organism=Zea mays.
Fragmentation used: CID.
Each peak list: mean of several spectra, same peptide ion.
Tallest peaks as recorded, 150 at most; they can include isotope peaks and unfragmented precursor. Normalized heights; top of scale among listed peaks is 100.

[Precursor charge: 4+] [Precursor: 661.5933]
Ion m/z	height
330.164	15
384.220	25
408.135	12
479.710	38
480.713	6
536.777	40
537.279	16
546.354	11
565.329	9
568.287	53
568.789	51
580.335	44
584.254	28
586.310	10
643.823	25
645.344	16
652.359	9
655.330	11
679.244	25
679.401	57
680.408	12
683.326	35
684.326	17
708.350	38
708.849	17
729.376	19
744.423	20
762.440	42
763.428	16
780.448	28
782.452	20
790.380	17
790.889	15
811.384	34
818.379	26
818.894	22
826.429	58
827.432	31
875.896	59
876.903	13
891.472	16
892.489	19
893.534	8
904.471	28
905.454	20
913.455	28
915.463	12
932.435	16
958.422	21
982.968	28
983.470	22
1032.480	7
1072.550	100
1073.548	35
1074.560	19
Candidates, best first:
1) KSPAPVVTIDGYEDVPANDESALKK (prob. 0.99)
Chemical formula: C116H187N29O41
Calculated monoisotopic mass: 2642.3439 Da
Cleavages seen: 12 of 24
Marked peaks: 330.16 -> internal TID; 384.22 -> b4; 408.14 -> internal YED; 536.78 -> y10^2; 537.28 -> y10^2 13C; 546.35 -> y5; 565.33 -> internal PAPVVT; 580.34 -> b6; 586.31 -> y11^2; 643.82 -> y12^2; 679.40 -> b7; 680.41 -> b7 13C; 708.35 -> y13^2; 708.85 -> y13^2 13C; 762.44 -> b8-18; 763.43 -> b8-17; 780.45 -> b8; 818.38 -> y15^2; 818.89 -> y15^2 13C; 875.90 -> y16^2; 893.53 -> b9; 904.47 -> y8; 932.44 -> y17^2; 982.97 -> y18^2; 983.47 -> y18^2 13C; 1032.48 -> y19^2; 1072.55 -> y10; 1073.55 -> y10 13C; 1074.56 -> y10 13C2